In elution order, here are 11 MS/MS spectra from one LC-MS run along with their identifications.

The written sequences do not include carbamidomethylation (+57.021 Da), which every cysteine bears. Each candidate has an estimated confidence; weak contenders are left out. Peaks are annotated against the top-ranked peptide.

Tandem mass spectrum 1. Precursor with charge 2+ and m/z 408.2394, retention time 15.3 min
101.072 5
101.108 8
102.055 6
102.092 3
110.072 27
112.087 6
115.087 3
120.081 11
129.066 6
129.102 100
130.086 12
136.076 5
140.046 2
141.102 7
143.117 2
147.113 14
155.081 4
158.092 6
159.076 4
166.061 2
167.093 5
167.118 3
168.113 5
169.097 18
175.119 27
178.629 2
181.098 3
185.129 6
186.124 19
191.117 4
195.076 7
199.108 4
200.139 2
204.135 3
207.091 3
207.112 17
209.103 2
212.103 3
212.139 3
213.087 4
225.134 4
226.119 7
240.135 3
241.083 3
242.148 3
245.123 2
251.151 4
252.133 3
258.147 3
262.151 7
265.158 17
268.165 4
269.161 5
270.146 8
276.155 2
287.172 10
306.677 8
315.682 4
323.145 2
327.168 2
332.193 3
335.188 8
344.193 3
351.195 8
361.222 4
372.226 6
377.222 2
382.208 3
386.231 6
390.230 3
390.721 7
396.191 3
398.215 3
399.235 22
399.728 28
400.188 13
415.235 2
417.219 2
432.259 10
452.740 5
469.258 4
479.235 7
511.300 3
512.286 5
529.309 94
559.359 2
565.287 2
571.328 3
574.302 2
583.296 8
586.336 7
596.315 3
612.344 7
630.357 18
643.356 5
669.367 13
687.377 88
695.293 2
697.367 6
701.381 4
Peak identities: 101.108 -> a1, 112.087 -> Imm-R-NH3, 158.092 -> y1-NH3, 159.076 -> GT internal, 168.113 -> b2-H2O, 169.097 -> b2-NH3, 175.119 -> y1, 181.098 -> TP-H2O internal, 186.124 -> b2, 199.108 -> TP internal, 240.135 -> AVS-H2O internal, 245.123 -> y2-NH3, 258.147 -> AVS internal, 262.151 -> y2, 265.158 -> y5^2+, 268.165 -> PAV internal, 269.161 -> b3-H2O, 270.146 -> b3-NH3, 287.172 -> b3, 306.677 -> y6-H2O^2+, 315.682 -> y6^2+, 327.168 -> GTPA internal, 335.188 -> y7-H2O^2+, 344.193 -> y7^2+, 361.222 -> y3, 399.235 -> precursor-H2O^2+, 399.728 -> precursor-NH3^2+, 432.259 -> y4, 511.300 -> y5-H2O, 512.286 -> y5-NH3, 529.309 -> y5, 612.344 -> y6-H2O, 630.357 -> y6, 669.367 -> y7-H2O, 687.377 -> y7
Possible peptides:
  KGTPAVSR, 99%
Error: -2.3 ppm
Order not fixed by the main ion series: none

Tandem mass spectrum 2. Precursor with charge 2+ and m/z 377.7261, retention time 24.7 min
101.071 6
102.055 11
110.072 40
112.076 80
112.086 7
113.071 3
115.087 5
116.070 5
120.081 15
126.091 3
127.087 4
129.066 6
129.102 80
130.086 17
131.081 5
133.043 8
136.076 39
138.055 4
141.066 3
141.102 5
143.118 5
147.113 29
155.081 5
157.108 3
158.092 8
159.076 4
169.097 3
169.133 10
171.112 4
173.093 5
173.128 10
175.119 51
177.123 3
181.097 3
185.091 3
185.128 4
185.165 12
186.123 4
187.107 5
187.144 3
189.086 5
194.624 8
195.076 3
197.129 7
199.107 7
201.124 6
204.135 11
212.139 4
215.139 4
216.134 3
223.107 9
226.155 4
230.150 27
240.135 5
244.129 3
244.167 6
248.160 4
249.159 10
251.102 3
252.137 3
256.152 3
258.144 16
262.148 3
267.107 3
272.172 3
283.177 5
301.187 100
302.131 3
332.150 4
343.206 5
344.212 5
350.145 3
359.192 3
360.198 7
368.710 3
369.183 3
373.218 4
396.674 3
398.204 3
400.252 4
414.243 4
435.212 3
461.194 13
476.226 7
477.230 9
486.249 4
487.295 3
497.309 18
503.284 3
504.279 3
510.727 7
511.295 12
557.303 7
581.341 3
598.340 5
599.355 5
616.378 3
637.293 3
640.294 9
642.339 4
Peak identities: 129.102 -> y1-H2O, 130.086 -> y1-NH3, 147.113 -> y1, 185.091 -> b2, 226.155 -> y2-H2O, 244.167 -> y2, 283.177 -> y3-H2O, 301.187 -> y3, 400.252 -> y4, 511.295 -> b6
Possible peptides:
  SPLGVGPK, 95%
Error: -1.1 ppm
Order not fixed by the main ion series: S1-P2, L3-G4

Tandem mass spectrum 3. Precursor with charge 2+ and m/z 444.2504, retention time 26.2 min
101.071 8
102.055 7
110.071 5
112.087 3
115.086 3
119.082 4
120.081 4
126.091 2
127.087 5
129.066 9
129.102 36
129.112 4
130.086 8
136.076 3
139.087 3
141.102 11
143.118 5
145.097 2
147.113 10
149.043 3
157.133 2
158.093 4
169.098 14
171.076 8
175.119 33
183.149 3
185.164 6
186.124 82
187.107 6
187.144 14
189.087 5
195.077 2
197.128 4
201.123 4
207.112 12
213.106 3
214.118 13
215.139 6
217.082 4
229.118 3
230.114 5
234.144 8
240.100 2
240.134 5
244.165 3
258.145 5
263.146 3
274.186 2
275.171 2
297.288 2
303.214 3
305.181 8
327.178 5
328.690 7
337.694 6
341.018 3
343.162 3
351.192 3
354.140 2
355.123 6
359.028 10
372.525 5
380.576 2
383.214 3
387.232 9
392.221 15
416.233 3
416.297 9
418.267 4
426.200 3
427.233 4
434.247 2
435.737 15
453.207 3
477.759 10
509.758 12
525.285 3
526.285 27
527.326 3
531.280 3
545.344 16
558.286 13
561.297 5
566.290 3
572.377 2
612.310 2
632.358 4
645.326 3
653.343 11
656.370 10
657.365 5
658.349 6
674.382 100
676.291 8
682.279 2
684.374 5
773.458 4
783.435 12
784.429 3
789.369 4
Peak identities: 102.055 -> Imm-E, 112.087 -> Imm-R-NH3, 129.112 -> Imm-R, 158.093 -> y1-NH3, 175.119 -> y1, 186.124 -> a2, 214.118 -> b2, 303.214 -> y2, 328.690 -> y5-H2O^2+, 337.694 -> y5^2+, 343.162 -> b3, 387.232 -> y6^2+, 416.297 -> y3, 435.737 -> precursor-NH3^2+, 527.326 -> y4-H2O, 545.344 -> y4, 656.370 -> y5-H2O, 657.365 -> y5-NH3, 674.382 -> y5, 773.458 -> y6
Possible peptides:
  NVEELKR, 99%
Error: -1.1 ppm
Order not fixed by the main ion series: none

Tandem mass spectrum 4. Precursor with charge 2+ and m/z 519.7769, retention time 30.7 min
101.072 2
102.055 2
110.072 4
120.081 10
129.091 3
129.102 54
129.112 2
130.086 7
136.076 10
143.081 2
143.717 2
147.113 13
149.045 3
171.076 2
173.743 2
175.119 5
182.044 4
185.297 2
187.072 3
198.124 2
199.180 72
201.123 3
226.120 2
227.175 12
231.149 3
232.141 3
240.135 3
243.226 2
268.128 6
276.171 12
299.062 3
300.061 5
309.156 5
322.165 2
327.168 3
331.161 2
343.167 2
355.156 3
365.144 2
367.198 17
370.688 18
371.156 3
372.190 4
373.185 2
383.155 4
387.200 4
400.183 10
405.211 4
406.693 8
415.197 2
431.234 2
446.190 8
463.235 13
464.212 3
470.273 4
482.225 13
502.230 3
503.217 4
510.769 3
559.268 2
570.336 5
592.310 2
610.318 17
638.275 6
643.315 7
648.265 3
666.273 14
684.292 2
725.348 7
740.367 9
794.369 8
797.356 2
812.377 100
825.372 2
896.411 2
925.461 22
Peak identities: 129.102 -> y1-H2O, 130.086 -> y1-NH3, 136.076 -> Imm-Y, 147.113 -> y1, 199.180 -> a2, 201.123 -> IS internal, 227.175 -> b2, 331.161 -> SDK internal, 367.198 -> y3, 406.693 -> y7^2+, 446.190 -> SDKD internal, 463.235 -> y8^2+, 464.212 -> y4-H2O, 482.225 -> y4, 510.769 -> precursor-H2O^2+, 592.310 -> y5-H2O, 610.318 -> y5, 725.348 -> y6, 794.369 -> y7-H2O, 812.377 -> y7, 925.461 -> y8
Possible peptides:
  IISDKDGYK, 99%
Error: -0.1 ppm
Order not fixed by the main ion series: G7-Y8

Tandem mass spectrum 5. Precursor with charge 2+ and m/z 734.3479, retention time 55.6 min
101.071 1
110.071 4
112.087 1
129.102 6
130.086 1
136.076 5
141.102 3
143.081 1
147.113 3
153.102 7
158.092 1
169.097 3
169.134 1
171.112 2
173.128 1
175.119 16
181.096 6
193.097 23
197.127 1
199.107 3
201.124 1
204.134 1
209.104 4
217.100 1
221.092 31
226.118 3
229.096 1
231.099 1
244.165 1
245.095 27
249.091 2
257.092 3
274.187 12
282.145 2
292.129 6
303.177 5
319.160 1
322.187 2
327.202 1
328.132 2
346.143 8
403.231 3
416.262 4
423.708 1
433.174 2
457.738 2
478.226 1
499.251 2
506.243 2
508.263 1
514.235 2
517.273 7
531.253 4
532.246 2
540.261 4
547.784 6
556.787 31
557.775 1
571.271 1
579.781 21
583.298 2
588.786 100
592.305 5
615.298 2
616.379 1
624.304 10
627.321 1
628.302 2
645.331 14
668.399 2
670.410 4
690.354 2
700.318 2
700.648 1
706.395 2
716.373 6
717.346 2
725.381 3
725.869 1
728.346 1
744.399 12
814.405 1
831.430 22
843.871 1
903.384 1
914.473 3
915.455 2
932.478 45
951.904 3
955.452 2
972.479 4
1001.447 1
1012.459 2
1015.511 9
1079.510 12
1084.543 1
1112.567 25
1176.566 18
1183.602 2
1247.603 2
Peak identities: 101.071 -> Imm-Q, 112.087 -> Imm-R-NH3, 136.076 -> Imm-Y, 141.102 -> AP-CO internal, 158.092 -> y1-NH3, 169.097 -> AP internal, 175.119 -> y1, 193.097 -> a2, 217.100 -> PM[Oxidation]-CO internal, 221.092 -> b2, 245.095 -> PM[Oxidation] internal, 249.091 -> M[Oxidation]T internal, 274.187 -> y2, 292.129 -> b3, 328.132 -> PM[Oxidation]T-H2O internal, 346.143 -> PM[Oxidation]T internal, 403.231 -> y3, 433.174 -> PM[Oxidation]TS internal, 457.738 -> y8-H2O^2+, 508.263 -> y9-CH4SO^2+, 517.273 -> y4, 531.253 -> y9-H2O^2+, 532.246 -> PM[Oxidation]TSV internal, 540.261 -> y9^2+, 556.787 -> y10-CH4SO^2+, 579.781 -> y10-H2O^2+, 588.786 -> y10^2+, 592.305 -> y11-CH4SO^2+, 615.298 -> y11-H2O^2+, 624.304 -> y11^2+, 627.321 -> y5-H2O, 628.302 -> y5-NH3, 645.331 -> y5, 744.399 -> y6, 814.405 -> y7-NH3, 831.430 -> y7, 914.473 -> y8-H2O, 915.455 -> y8-NH3, 932.478 -> y8, 1015.511 -> y9-CH4SO, 1079.510 -> y9, 1112.567 -> y10-CH4SO, 1176.566 -> y10, 1183.602 -> y11-CH4SO, 1247.603 -> y11
Possible peptides:
  GYAPM[Oxidation]TSVQNEVR, 99%
Error: -0.8 ppm
Order not fixed by the main ion series: G1-Y2

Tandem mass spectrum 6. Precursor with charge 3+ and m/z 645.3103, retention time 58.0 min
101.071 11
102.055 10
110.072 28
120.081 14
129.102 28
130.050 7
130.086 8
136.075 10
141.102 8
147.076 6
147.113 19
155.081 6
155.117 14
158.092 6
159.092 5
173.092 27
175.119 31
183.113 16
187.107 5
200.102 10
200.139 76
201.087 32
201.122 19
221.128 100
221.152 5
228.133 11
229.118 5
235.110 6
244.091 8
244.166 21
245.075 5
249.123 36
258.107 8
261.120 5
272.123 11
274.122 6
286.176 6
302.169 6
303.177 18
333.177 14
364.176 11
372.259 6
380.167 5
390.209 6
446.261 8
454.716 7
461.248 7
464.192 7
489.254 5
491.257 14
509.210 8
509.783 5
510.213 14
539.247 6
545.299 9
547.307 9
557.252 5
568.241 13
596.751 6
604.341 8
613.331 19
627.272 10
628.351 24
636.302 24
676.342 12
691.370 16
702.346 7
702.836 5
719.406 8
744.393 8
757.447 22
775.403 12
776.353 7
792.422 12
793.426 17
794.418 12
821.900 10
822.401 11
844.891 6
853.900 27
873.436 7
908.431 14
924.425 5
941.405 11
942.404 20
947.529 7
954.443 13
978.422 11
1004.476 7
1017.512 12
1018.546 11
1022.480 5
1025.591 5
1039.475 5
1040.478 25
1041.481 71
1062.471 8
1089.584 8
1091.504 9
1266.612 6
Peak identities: 102.055 -> Imm-E, 110.072 -> Imm-H, 129.102 -> y1-H2O, 130.086 -> y1-NH3, 147.113 -> y1, 200.139 -> a2, 228.133 -> b2, 333.177 -> y3, 446.261 -> y4, 547.307 -> y5, 702.346 -> y13^2+, 757.447 -> y7, 821.900 -> y16-CH4SO^2+, 822.401 -> y16-CH4SO^2+ M+1, 844.891 -> y16-H2O^2+, 853.900 -> y16^2+, 1266.612 -> y12
Possible peptides:
  NISSEHSM[Oxidation]SSTPLTIGEK, 90%
Error: -0.4 ppm
Order not fixed by the main ion series: N1-I2, S3-E5, S7-T11, P12-L13, G16-E17
Likely also present: TFSCTSITASGR, 2+, precursor 644.30. Ions: 175.119 -> y1, 249.123 -> b2, 390.209 -> y4, 491.257 -> y5, 604.341 -> y6, 691.370 -> y7, 792.422 -> y8

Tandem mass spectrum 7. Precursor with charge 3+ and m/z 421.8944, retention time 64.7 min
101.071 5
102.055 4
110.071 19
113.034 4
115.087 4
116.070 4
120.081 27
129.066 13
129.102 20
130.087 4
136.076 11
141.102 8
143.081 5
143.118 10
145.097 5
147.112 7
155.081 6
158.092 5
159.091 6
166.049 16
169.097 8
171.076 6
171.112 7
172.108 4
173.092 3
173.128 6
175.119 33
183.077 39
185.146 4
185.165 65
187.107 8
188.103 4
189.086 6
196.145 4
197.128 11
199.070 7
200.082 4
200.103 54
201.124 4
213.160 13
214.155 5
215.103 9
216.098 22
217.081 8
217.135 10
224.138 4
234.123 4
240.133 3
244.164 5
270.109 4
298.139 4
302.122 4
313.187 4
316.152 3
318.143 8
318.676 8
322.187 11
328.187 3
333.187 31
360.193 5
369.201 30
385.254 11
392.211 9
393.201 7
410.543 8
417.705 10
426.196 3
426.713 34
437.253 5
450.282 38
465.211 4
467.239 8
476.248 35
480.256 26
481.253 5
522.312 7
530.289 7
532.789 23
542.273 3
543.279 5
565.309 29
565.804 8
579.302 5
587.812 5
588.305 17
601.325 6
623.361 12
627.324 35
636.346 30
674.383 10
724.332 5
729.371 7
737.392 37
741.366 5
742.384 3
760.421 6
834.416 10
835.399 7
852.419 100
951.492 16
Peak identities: 101.071 -> Imm-Q, 120.081 -> Imm-F, 145.097 -> TA-CO internal, 155.081 -> TA-H2O internal, 158.092 -> y1-NH3, 172.108 -> a2, 173.092 -> TA internal, 175.119 -> y1, 183.077 -> b2-NH3, 185.165 -> LV-CO internal, 187.107 -> VD-CO internal, 189.086 -> DT-CO internal, 199.070 -> DT-H2O internal, 200.103 -> b2, 213.160 -> LV internal, 215.103 -> VD internal, 217.081 -> DT internal, 298.139 -> VDT-H2O internal, 313.187 -> b3, 316.152 -> VDT internal, 318.676 -> y5^2+, 322.187 -> y2, 328.187 -> LVD internal, 360.193 -> y6-H2O^2+, 369.201 -> y6^2+, 417.705 -> y7-H2O^2+, 426.713 -> y7^2+, 450.282 -> y3, 467.239 -> y8-H2O^2+, 476.248 -> y8^2+, 532.789 -> y9^2+, 565.309 -> y4, 587.812 -> y10-H2O^2+, 588.305 -> y10-NH3^2+, 636.346 -> y5, 737.392 -> y6, 834.416 -> y7-H2O, 835.399 -> y7-NH3, 852.419 -> y7, 951.492 -> y8
Possible peptides:
  AQLVDTADKFR, 99%
Error: -0.4 ppm
Order not fixed by the main ion series: A1-Q2

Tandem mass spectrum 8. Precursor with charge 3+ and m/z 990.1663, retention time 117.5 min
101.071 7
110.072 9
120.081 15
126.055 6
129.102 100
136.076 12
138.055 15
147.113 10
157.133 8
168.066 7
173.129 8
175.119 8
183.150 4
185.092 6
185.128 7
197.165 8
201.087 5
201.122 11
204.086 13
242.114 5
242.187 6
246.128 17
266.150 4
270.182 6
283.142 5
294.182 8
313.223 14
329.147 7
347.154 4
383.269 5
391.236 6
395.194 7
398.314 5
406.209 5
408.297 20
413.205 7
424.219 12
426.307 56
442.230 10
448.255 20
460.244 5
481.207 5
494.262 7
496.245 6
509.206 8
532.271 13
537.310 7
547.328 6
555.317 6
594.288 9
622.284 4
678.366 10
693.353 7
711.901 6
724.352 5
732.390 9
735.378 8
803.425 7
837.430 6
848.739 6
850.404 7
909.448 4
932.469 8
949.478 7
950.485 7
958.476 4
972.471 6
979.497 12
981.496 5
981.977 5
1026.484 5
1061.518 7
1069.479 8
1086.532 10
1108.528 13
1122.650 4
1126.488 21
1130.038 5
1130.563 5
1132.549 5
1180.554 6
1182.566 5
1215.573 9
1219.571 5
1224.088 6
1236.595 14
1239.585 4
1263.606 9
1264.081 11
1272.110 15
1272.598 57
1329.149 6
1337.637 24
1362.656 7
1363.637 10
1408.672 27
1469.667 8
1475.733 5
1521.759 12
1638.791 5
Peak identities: 101.071 -> Imm-Q, 110.072 -> Imm-H, 120.081 -> Imm-F, 129.102 -> y1-H2O, 136.076 -> Imm-Y, 147.113 -> y1, 157.133 -> a2, 185.128 -> b2, 294.182 -> y2, 313.223 -> b3, 329.147 -> VDN internal, 398.314 -> a4, 408.297 -> b4-H2O, 426.307 -> b4, 481.207 -> EHVD internal, 735.378 -> y6, 850.404 -> y7, 949.478 -> y8, 950.485 -> y8 M+1, 1086.532 -> y9, 1215.573 -> y10, 1329.149 -> b24-H2O^2+, 1475.733 -> y12, 1638.791 -> y13
Possible peptides:
  ALKLPSTGEGTQFYLFEHVDNAQQFK, 99%
Error: +0.1 ppm
Order not fixed by the main ion series: A1-L2, P5-F13, L15-F16, N21-Q24

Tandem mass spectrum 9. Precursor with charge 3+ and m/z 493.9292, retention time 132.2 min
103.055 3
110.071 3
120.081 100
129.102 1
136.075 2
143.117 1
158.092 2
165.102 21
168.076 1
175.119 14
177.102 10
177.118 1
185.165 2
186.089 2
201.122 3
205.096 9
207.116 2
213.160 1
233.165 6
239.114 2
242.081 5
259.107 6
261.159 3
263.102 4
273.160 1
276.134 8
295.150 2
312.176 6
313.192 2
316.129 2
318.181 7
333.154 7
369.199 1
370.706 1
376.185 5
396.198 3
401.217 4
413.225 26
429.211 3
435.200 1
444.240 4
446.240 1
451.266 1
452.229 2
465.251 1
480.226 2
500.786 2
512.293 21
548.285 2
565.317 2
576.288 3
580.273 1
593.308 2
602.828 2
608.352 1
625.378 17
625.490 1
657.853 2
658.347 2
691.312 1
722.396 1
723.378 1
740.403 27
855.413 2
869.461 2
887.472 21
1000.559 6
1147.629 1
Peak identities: 110.071 -> Imm-H, 120.081 -> Imm-F, 158.092 -> y1-NH3, 175.119 -> y1, 177.102 -> GF-CO internal, 185.165 -> LV-CO internal, 186.089 -> QG internal, 201.122 -> VT internal, 205.096 -> GF internal, 207.116 -> y3^2+, 213.160 -> LV internal, 233.165 -> FL-CO internal, 239.114 -> TH internal, 259.107 -> b2-NH3, 261.159 -> FL internal, 263.102 -> FD internal, 276.134 -> b2, 295.150 -> y2-NH3, 312.176 -> y2, 313.192 -> y5^2+, 316.129 -> b3-NH3, 318.181 -> GFL internal, 333.154 -> b3, 370.706 -> y6^2+, 376.185 -> LFD internal, 396.198 -> y3-NH3, 413.225 -> y3, 444.240 -> y7^2+, 446.240 -> QGFL internal, 451.266 -> LVTH internal, 452.229 -> a4, 465.251 -> GFLF internal, 480.226 -> b4, 500.786 -> y8^2+, 512.293 -> y4, 565.317 -> y9-H2O^2+, 576.288 -> b5-NH3, 593.308 -> b5, 602.828 -> y10^2+, 608.352 -> y5-NH3, 625.378 -> y5, 657.853 -> y11-H2O^2+, 658.347 -> y11-NH3^2+, 722.396 -> y6-H2O, 723.378 -> y6-NH3, 740.403 -> y6, 855.413 -> b7, 869.461 -> y7-H2O, 887.472 -> y7, 1000.559 -> y8, 1147.629 -> y9
Possible peptides:
  FQGFLFDLVTHR, 99%
Error: -0.9 ppm
Order not fixed by the main ion series: F1-Q2

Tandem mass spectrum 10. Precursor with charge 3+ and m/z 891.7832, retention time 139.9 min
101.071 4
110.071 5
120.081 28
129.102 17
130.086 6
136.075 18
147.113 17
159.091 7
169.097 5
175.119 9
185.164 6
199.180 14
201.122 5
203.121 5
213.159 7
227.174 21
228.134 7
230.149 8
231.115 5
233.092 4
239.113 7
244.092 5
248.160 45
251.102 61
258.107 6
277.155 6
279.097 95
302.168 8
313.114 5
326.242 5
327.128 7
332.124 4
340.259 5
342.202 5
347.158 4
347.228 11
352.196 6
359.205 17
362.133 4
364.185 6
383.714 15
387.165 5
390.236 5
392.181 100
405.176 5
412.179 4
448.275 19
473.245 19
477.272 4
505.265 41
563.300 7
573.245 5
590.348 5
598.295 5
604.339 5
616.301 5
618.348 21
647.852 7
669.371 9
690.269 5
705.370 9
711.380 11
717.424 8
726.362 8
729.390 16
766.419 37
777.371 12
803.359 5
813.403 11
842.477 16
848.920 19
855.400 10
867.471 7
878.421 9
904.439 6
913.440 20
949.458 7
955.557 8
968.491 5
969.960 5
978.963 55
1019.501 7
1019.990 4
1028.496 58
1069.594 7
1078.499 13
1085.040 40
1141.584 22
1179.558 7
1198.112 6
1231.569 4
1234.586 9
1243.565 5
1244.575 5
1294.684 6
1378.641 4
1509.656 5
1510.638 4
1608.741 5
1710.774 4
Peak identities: 129.102 -> y1-H2O, 130.086 -> y1-NH3, 136.075 -> Imm-Y, 147.113 -> y1, 185.164 -> LV-CO internal, 199.180 -> LL-CO internal, 201.122 -> TV internal, 203.121 -> VM-CO internal, 213.159 -> LV internal, 227.174 -> LL internal, 230.149 -> y2-H2O, 231.115 -> VM internal, 248.160 -> y2, 251.102 -> a2, 277.155 -> YL internal, 279.097 -> b2, 302.168 -> TVT internal, 326.242 -> LLV internal, 332.124 -> MEA internal, 340.259 -> LLL internal, 347.228 -> y3, 364.185 -> a3, 390.236 -> YLL internal, 392.181 -> b3, 448.275 -> y4, 477.272 -> a4, 505.265 -> b4, 563.300 -> y5, 618.348 -> b5, 647.852 -> y11^2+, 705.370 -> y12^2+, 726.362 -> y6, 813.403 -> y14^2+, 848.920 -> y15^2+, 855.400 -> y7, 904.439 -> y16-H2O^2+, 913.440 -> y16^2+, 968.491 -> y8, 969.960 -> y17-H2O^2+, 978.963 -> y17^2+, 1019.501 -> y18-H2O^2+, 1019.990 -> y18-NH3^2+, 1028.496 -> y18^2+, 1085.040 -> y19^2+, 1141.584 -> y20^2+, 1198.112 -> y21^2+
Possible peptides:
  DYLLLVMEATDDGRLLEYDTVTK, 99%
Error: +0.8 ppm
Order not fixed by the main ion series: D1-Y2, T10-D11, G13-L15
Likely also present: THLYTLILNPDNSFEILVDQSVVNSGNLLNDM[Oxidation]TPPVNPSR, 5+, precursor 891.45. Ions: 175.119 -> y1, 239.113 -> b2, 352.196 -> b3, 359.205 -> y3, 473.245 -> y4, 669.371 -> y6, 729.390 -> b6, 766.419 -> y7, 842.477 -> b7, 867.471 -> y8, 955.557 -> b8, 1243.565 -> y11

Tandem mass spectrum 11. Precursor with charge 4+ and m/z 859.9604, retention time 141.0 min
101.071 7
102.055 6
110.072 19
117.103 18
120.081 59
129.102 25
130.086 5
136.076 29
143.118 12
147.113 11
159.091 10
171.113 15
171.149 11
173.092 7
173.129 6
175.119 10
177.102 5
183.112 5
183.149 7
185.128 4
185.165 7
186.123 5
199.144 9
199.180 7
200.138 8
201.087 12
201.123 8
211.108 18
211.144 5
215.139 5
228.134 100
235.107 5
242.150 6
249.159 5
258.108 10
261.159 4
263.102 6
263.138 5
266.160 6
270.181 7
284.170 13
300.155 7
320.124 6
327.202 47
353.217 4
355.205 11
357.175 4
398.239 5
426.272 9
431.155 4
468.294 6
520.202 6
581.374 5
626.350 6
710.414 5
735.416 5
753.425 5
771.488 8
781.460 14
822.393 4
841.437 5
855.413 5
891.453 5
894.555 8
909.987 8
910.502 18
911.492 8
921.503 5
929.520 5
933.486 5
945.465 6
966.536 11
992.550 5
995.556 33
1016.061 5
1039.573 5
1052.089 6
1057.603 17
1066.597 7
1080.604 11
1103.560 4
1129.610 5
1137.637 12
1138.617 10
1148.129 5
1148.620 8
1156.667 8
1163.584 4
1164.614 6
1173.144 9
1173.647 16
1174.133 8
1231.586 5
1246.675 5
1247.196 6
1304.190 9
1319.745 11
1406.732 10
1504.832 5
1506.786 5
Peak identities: 101.071 -> Imm-Q, 102.055 -> Imm-E, 110.072 -> Imm-H, 120.081 -> Imm-F, 129.102 -> y1-H2O, 130.086 -> y1-NH3, 136.076 -> Imm-Y, 143.118 -> VA-CO internal, 147.113 -> y1, 171.113 -> VA internal, 171.149 -> VV-CO internal, 173.092 -> AE-CO internal, 173.129 -> IS-CO internal, 183.112 -> IS-H2O internal, 185.128 -> IA internal, 186.123 -> GK internal, 199.144 -> VV internal, 200.138 -> a2, 201.087 -> AE internal, 201.123 -> IS internal, 211.108 -> b2-NH3, 228.134 -> b2, 235.107 -> FD-CO internal, 258.108 -> AEG internal, 261.159 -> y7^3+, 263.102 -> FD internal, 263.138 -> YV internal, 266.160 -> y2-H2O, 270.181 -> VVA internal, 284.170 -> y2, 300.155 -> VAE internal, 320.124 -> GFD internal, 327.202 -> b3, 355.205 -> y3, 357.175 -> VAEG internal, 398.239 -> QVVA internal, 426.272 -> b4, 468.294 -> y4, 581.374 -> y5, 626.350 -> b6, 710.414 -> y6, 781.460 -> y7, 894.555 -> y8, 910.502 -> y16^2+, 945.465 -> b9, 995.556 -> y18^2+, 1039.573 -> y9-H2O, 1052.089 -> y19^2+, 1057.603 -> y9, 1080.604 -> y20^2+, 1137.637 -> y21^2+, 1156.667 -> y10, 1163.584 -> b11, 1164.614 -> y22-NH3^2+, 1173.144 -> y22^2+, 1173.647 -> y22^2+ M+1, 1246.675 -> y23^2+, 1304.190 -> y24^2+, 1319.745 -> y11, 1504.832 -> y13
Possible peptides:
  VQVVAEGFDFANGIGISLDGKYVYIAELLAHK, 99%
Error: +1.4 ppm
Order not fixed by the main ion series: V1-Q2, A5-E6, G7-F8, G15-I16, S17-D19, G20-K21

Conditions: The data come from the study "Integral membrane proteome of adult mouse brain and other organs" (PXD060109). Sampled organism(s): Mus musculus. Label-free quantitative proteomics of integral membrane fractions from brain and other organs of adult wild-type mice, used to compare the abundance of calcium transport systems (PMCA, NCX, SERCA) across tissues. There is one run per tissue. Proteolysis: trypsin.